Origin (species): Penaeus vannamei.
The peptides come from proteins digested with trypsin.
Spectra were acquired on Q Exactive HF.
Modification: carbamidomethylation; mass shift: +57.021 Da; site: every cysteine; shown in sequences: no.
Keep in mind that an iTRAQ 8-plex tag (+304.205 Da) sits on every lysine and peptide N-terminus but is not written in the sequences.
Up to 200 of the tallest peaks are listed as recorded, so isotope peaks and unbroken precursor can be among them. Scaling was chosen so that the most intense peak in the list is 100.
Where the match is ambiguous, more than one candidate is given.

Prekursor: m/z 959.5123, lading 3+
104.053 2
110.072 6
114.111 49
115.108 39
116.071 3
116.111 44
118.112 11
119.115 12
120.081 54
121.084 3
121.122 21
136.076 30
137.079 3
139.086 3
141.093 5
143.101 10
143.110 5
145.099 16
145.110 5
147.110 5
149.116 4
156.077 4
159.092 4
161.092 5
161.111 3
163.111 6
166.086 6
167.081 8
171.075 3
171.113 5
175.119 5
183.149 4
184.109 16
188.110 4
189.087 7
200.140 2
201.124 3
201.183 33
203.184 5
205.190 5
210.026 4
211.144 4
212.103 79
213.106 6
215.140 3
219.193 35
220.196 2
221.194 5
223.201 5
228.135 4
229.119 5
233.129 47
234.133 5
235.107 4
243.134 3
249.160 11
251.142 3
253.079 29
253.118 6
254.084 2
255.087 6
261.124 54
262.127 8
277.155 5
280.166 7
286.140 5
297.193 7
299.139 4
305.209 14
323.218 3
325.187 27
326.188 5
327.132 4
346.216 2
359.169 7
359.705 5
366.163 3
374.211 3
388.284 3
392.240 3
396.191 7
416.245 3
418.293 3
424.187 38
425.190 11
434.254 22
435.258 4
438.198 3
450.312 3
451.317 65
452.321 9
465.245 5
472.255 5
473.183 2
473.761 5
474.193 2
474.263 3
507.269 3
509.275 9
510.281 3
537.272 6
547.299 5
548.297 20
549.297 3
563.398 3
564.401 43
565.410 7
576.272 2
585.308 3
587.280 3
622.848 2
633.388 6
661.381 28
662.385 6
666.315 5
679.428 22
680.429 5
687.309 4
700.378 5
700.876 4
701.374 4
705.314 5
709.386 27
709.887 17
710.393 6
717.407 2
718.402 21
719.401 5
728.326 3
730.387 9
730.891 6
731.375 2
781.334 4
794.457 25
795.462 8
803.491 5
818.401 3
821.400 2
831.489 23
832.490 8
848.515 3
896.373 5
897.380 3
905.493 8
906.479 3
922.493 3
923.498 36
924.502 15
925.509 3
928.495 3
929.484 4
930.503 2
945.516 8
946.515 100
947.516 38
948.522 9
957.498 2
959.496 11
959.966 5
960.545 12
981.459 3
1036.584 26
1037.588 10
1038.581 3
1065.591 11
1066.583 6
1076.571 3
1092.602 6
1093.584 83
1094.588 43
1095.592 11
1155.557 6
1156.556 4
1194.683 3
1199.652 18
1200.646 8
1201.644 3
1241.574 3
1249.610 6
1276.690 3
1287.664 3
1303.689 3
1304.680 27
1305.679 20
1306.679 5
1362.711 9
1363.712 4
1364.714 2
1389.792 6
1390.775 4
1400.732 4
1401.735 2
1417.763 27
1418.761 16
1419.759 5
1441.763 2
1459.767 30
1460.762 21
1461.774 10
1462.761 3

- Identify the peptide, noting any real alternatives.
  ENLGLDFPNLPYYIEDDLK
Estimated probability: 99%

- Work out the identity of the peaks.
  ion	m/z
b6	946.515
b7	1093.584
int. PN	212.103
y1	451.317
int. PY	261.124
reporter ion	114.111
int. PY-CO	233.129
reporter ion	116.111
y2	564.401
b7 M+1	1094.588
reporter ion	115.108
b6 M+1	947.516
int. PYY	424.187
y5	923.498
y9	1459.767
Y immonium	136.076
b3	661.381
b10	1417.763
b9	1304.680
int. PNL	325.187
y6	1036.584
y4	794.457
b5	831.489
y3	679.428
b1	434.254
y9 M+1	1460.762
b4	718.402
reporter ion	121.122
b9 M+1	1305.679
b2	548.297
y7	1199.652
b10 M+1	1418.761
int. PN-CO	184.109
y5 M+1	924.502
reporter ion	119.115
reporter ion	118.112
b7 M+2	1095.592
int. YI-CO	249.160
int. PYY M+1	425.190
a7	1065.591
y9 M+2	1461.774
y6 M+1	1037.588
y1 M+1	452.321
b6 M+2	948.522
y8	1362.711
y9++	730.387
b5 M+1	832.490
y4 M+1	795.462
y7 M+1	1200.646
int. PY M+1	262.127
y5-H2O	905.493
y2 M+1	565.410
int. FPN	359.169
int. LPYY	537.272
b3 M+1	662.385
y9++ M+1	730.891
a3	633.388
int. PN M+1	213.106
int. PY-CO M+1	234.133
b9 M+2	1306.679
int. FPNL	472.255
int. GLD	286.140
int. LD	229.119
a5	803.491
b4 M+1	719.401
y3 M+1	680.429
b10 M+2	1419.759
int. PNL M+1	326.188
int. PYYIE	666.315
int. YI	277.155
int. LG	171.113
b6-NH3	929.484
int. LP	211.144
b1 M+1	435.258
int. NL	228.135
int. LP-CO	183.149
b10-NH3	1400.732
int. YY	327.132
int. YY-CO	299.139
y8 M+1	1363.712
y5-NH3	906.479
b9-NH3	1287.664
int. IE-CO	215.140
int. IE	243.134
a9	1276.690
b2 M+1	549.297
b6-H2O	928.495
y5 M+2	925.509
int. LD-CO	201.124
Y immonium M+1	137.079
y7 M+2	1201.644
b10-NH3 M+1	1401.735
y8 M+2	1364.714
y9-H2O	1441.763
int. NL-CO	200.140
y13-NH3++	957.498

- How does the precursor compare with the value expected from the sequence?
  m/z calculated: 959.5108. Resulting error: +1.6 ppm.

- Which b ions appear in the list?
  b1, b2, b3, b4, b5, b6, b7, b9 and b10.